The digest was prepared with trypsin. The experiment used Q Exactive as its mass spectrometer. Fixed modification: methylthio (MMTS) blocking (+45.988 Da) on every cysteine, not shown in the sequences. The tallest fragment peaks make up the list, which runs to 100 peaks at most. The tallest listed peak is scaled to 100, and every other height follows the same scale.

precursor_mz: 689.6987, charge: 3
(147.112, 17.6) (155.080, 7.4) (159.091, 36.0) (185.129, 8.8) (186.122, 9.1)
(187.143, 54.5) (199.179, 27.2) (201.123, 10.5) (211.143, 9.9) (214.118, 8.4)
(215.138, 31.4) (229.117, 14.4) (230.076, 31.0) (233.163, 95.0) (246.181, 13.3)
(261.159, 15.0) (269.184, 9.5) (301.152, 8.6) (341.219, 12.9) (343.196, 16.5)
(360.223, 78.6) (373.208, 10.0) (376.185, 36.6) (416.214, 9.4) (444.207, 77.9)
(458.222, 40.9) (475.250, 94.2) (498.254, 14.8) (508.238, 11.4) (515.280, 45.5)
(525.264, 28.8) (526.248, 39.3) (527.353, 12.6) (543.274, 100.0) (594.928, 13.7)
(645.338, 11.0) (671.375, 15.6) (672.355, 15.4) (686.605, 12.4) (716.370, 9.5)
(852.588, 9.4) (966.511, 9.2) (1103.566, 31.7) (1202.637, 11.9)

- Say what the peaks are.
  147.11: y1, 233.16: a2, 261.16: b2, 376.19: b3, 475.25: y8-17(2+), 672.36: b11(2+), 716.37: y12(2+), 966.51: y8, 1103.57: y9, 1202.64: y10

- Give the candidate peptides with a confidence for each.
  FLDLFTQVHELLFESTK
Certainty: 99%
Close rivals: n/a

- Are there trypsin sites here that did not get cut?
  Count: 0.